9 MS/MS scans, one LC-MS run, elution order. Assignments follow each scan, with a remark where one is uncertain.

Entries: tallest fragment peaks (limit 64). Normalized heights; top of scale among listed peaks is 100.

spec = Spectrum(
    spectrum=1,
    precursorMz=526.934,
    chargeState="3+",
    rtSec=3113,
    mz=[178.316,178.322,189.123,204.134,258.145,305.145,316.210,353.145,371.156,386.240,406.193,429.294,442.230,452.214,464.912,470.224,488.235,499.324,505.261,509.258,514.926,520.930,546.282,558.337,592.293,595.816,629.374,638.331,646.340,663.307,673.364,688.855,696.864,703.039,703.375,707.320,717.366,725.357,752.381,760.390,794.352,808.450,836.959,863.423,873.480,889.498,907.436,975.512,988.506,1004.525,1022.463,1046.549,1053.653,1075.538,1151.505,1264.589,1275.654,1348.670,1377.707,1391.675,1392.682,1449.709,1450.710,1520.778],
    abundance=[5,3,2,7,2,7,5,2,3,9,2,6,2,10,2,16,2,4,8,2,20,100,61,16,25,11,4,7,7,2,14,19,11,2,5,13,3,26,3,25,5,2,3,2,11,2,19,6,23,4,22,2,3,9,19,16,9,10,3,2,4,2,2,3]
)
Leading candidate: EGTTVSDSLDELKGK (prob. 99%)
Identified fragments: 189.123: z2+H | 204.134: y2 | 305.145: c3 | 316.210: z3 | 371.156: b4-H2O | 406.193: c4 | 429.294: z4 | 464.912: y13³⁺ | 470.224: b5-H2O | 488.235: b5 | 505.261: c5 | 520.930: prec-H2O³⁺ | 546.282: y10²⁺ | 558.337: z5 | 592.293: c6 | 595.816: y11²⁺ | 638.331: z12²⁺ | 646.340: y12²⁺ | 673.364: z6 | 688.855: z13²⁺ | 696.864: y13²⁺ | 707.320: c7 | 717.366: z14²⁺ | 725.357: c14²⁺ | 794.352: c8 | 873.480: z8 | 889.498: y8 | 907.436: c9 | 988.506: z9 | 1004.525: y9 | 1022.463: c10 | 1075.538: z10 | 1151.505: c11 | 1264.589: c12 | 1275.654: z12 | 1377.707: z13+H | 1391.675: c13-H | 1392.682: c13 | 1449.709: c14 | 1450.710: c14+i

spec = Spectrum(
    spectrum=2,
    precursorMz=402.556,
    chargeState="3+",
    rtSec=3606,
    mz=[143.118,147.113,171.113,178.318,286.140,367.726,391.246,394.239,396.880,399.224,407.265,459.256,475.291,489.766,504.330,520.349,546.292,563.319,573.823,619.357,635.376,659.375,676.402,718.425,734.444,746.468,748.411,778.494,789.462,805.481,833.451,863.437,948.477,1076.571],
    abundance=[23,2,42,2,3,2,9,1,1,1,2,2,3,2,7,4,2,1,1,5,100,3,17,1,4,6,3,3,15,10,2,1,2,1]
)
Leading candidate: LNVDNLFDKK (prob. 90%)
Identified fragments: 147.113: y1 | 396.880: prec-NH3³⁺ | 459.256: c4 | 489.766: y8²⁺ | 748.411: z6 | 833.451: c7 | 863.437: z7 | 948.477: c8 | 1076.571: c9
Another precursor seems to contribute: AVDIFIK (2+, m/z 403.24): 171.113: b2 | 286.140: b3 | 399.224: b4 | 407.265: y3 | 520.349: y4 | 546.292: b5 | 635.376: y5 | 659.375: b6 | 734.444: y6

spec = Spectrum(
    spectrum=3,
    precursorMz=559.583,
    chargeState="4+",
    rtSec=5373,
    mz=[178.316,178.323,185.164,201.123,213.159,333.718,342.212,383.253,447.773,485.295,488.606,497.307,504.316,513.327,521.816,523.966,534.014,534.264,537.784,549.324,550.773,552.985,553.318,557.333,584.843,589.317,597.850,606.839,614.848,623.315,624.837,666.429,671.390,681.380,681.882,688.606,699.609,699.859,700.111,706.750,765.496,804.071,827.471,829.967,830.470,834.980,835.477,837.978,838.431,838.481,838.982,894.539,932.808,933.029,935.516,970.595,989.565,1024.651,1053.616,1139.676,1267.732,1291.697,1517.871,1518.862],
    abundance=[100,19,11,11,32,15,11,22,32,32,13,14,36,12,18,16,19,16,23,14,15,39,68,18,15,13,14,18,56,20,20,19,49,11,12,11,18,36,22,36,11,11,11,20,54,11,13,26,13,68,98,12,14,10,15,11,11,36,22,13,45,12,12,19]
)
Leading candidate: TRPLVVVELDAGNPTLATLKK (prob. 99%)
Identified fragments: 185.164: int LV-CO | 213.159: int LV | 333.718: b6²⁺ | 383.253: b7²⁺ | 447.773: b8²⁺ | 485.295: z9²⁺ | 504.316: b9²⁺ | 521.816: y10²⁺ | 523.966: y15³⁺ | 549.324: z11²⁺ | 553.318: b10-NH3²⁺ | 557.333: y11²⁺ | 606.839: z12²⁺ | 614.848: y12²⁺ | 666.429: b6 | 671.390: y13²⁺ | 706.750: z20³⁺ | 765.496: b7 | 834.980: y16²⁺ | 835.477: y16²⁺+i | 894.539: b8 | 933.029: c18²⁺ | 970.595: z9+H | 1024.651: c9 | 1053.616: c20²⁺ | 1139.676: c10 | 1267.732: c12

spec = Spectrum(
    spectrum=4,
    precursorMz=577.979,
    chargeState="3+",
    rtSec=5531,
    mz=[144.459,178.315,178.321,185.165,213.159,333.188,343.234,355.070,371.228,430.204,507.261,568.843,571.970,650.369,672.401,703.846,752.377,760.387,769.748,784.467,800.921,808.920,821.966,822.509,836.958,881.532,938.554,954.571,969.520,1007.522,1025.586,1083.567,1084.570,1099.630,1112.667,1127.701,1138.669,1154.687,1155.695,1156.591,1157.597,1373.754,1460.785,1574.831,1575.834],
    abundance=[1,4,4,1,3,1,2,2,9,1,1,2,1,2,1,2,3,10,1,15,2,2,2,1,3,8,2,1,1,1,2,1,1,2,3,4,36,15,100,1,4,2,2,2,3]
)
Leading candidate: VILFC[Carbamidomethyl]DIERPLSNR (prob. 90%)
Identified fragments: 185.165: a2 | 213.159: b2 | 507.261: y12³⁺ | 571.970: prec-H2O³⁺ | 650.369: c5 | 703.846: y11²⁺ | 752.377: z12²⁺ | 760.387: y12²⁺ | 808.920: z13²⁺ | 1007.522: c8 | 1083.567: z9 | 1084.570: z9+H | 1373.754: c11 | 1460.785: c12 | 1574.831: c13 | 1575.834: c13+i
Another precursor seems to contribute: LSGLPQLLSAR (2+, m/z 577.85): 333.188: y3 | 371.228: b4 | 784.467: y7 | 822.509: b8 | 954.571: y9

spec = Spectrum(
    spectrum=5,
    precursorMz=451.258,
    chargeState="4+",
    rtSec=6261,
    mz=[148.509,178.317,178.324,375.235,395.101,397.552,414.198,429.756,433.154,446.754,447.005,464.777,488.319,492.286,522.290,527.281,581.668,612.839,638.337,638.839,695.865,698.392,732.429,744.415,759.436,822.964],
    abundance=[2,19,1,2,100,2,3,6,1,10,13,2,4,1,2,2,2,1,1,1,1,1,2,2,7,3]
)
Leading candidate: IGLLGGTFDPVHIGHLR (prob. 65%); or IGILGGTFDPVHIGHLR (prob. 25%)
These differ only by I and L, which have the same mass.
Identified fragments (top candidate): 397.552: y10³⁺ | 446.754: prec-H2O⁴⁺ | 447.005: prec-NH3⁴⁺ | 464.777: y8²⁺ | 522.290: y9²⁺ | 612.839: c12²⁺ | 638.337: z11²⁺ | 638.839: z11²⁺+i | 732.429: y6 | 759.436: b8 | 822.964: c16²⁺

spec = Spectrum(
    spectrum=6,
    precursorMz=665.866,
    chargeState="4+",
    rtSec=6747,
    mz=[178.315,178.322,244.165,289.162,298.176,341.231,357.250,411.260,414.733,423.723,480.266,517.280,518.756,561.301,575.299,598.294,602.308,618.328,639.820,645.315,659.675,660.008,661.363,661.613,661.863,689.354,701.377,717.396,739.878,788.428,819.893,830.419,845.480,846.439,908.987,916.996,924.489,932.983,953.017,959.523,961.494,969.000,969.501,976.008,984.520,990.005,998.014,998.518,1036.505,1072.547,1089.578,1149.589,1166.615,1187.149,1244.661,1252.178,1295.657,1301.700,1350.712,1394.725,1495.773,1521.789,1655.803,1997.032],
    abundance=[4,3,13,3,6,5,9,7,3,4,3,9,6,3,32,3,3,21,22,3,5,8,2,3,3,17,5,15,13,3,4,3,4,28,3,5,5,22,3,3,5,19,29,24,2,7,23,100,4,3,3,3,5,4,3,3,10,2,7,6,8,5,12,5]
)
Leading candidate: RDGITTLASGLQFEVLTAGTGAKPTR (prob. 90%)
Identified fragments: 289.162: c2 | 414.733: b8²⁺ | 480.266: y10²⁺ | 661.363: c6 | 661.613: prec-NH3⁴⁺ | 661.863: prec-NH3⁴⁺+i | 701.377: z21³⁺ | 788.428: y15²⁺ | 845.480: c8 | 908.987: z18²⁺ | 916.996: y18²⁺ | 959.523: y10 | 1187.149: z24²⁺ | 1244.661: z25²⁺ | 1252.178: c25²⁺
Another precursor seems to contribute: GGEISHVLNEIEVTC[Carbamidomethyl]LPK (3+, m/z 665.68): 244.165: y2 | 357.250: y3 | 517.280: y4 | 618.328: y5 | 717.396: y6 | 846.439: y7 | 1036.505: b10 | 1149.589: b11

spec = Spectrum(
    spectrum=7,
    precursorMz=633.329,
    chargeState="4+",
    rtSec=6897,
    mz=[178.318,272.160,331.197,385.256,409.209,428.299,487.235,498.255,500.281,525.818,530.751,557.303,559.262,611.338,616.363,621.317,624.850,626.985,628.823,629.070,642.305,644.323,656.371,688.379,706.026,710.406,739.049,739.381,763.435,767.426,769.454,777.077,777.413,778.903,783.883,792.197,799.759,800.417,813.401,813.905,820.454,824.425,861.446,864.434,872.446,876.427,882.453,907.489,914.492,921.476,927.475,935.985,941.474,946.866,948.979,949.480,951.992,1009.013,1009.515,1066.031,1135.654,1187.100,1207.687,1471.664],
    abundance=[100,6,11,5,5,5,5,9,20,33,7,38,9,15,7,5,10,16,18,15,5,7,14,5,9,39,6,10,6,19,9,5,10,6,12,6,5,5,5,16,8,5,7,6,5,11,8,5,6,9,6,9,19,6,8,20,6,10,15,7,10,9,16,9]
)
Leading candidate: DSLVC[Carbamidomethyl]VLGNHDLHLLAAGNNIER (prob. 99%)
Identified fragments: 628.823: prec-H2O⁴⁺ | 629.070: prec-NH3⁴⁺ | 706.026: y19³⁺ | 739.049: y20³⁺ | 739.381: y20³⁺+i | 778.903: z14²⁺ | 800.417: z22³⁺ | 861.446: c8 | 864.434: z16²⁺ | 872.446: y16²⁺ | 951.992: c18²⁺ | 1009.013: c19²⁺ | 1009.515: c19²⁺+i | 1066.031: c20²⁺ | 1187.100: c22²⁺
Another precursor seems to contribute: DTPLALVGDPLR (2+, m/z 633.86): 385.256: y3 | 498.255: b5 | 500.281: y4 | 557.303: y5 | 611.338: b6 | 656.371: y6 | 710.406: b7 | 767.426: b8 | 769.454: y7 | 882.453: b9

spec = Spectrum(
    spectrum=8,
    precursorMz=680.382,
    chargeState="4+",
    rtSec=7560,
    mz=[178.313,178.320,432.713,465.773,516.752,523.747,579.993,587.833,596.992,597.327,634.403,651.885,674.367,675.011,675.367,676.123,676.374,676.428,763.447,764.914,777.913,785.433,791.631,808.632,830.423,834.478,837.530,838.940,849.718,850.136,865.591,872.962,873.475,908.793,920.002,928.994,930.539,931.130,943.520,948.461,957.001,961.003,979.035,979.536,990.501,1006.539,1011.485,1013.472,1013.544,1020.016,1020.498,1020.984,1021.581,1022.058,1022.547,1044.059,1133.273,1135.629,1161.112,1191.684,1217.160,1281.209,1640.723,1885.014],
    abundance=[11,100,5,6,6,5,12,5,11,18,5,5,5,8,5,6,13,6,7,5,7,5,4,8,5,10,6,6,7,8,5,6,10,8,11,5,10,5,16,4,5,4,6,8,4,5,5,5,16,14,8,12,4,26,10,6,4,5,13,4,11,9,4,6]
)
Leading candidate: AVVLHPEALPFNEPVNGLEIIYKR (prob. 90%)
Identified fragments: 465.773: b9²⁺ | 587.833: b11²⁺ | 596.992: y15³⁺ | 597.327: y15³⁺+i | 634.403: c6 | 676.123: prec-NH3⁴⁺ | 676.374: prec-NH3⁴⁺+i | 676.428: z5 | 763.447: c7 | 764.914: z13²⁺ | 834.478: c8 | 850.136: y22³⁺ | 872.962: c16²⁺ | 930.539: b9 | 943.520: z16²⁺ | 979.035: z17²⁺ | 979.536: z17²⁺+i | 1022.547: c19²⁺ | 1135.629: c21²⁺ | 1191.684: c11 | 1217.160: c22²⁺ | 1281.209: c23²⁺ | 1885.014: y16-NH3

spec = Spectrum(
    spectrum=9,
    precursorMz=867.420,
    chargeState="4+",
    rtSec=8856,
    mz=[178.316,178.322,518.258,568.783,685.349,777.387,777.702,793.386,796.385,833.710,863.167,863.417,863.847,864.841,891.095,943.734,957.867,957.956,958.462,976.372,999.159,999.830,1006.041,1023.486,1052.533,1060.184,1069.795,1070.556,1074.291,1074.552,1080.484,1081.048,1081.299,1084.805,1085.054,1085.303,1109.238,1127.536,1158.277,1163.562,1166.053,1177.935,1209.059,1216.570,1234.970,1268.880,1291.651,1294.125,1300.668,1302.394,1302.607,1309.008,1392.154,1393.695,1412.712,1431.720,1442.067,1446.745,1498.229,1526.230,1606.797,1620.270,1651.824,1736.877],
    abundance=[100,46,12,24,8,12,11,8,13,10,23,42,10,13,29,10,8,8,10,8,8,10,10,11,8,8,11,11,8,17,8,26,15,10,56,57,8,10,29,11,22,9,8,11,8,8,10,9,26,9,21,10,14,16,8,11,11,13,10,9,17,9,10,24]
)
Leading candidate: AEAEAPVQPAATPSSEDITDAEFESLLDQLHGK (prob. 60%)
Identified fragments: 685.349: c7 | 777.702: y21³⁺ | 793.386: z14²⁺ | 796.385: b8 | 863.167: prec-NH3⁴⁺ | 863.417: prec-NH3⁴⁺+i | 891.095: y25³⁺ | 957.956: z17²⁺ | 958.462: z17²⁺+i | 999.159: y28³⁺ | 1052.533: c11 | 1166.053: y21²⁺ | 1216.570: y22²⁺ | 1392.154: z26²⁺ | 1498.229: y28²⁺

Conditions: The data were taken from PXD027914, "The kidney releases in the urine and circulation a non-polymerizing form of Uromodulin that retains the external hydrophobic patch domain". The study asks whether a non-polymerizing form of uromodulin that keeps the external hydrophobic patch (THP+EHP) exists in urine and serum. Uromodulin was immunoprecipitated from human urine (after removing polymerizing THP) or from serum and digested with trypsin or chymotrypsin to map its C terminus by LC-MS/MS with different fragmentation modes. For digestion, trypsin was used. How were the ions fragmented? By EThcD.